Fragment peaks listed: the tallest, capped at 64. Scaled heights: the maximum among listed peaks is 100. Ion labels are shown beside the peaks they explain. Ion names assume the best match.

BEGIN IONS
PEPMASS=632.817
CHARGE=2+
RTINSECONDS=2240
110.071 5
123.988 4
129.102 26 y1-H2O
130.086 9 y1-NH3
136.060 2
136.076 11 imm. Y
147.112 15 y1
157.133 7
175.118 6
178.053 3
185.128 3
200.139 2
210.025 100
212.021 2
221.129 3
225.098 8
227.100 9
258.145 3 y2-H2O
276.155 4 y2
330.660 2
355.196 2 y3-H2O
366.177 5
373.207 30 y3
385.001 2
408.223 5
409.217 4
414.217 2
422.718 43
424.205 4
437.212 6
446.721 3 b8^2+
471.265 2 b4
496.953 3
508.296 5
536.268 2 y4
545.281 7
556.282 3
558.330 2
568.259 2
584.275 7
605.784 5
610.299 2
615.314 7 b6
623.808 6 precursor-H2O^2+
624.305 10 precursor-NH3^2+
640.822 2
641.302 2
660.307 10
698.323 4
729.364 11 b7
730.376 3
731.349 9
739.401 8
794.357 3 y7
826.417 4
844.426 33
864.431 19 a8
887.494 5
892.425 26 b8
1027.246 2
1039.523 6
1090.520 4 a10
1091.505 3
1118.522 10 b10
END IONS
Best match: SRNIGSNYPEK - high, 99%
Modifications: none; Elemental formula: C53H85N17O19; Calculated monoisotopic mass: 1263.6208 Da; Backbone bonds with an ion: 6 of 10; Source protein: E3 ubiquitin-protein ligase RBBP6 (RBBP6, Q7Z6E9); Neutral mass: 1263.619 Da; Order not fixed by the main ion series: S1-I4, G5-S6

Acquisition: The study covers Homo sapiens and Mus musculus. The protein sample was treated with trypsin for digestion. Mass spectrometer used: Q Exactive.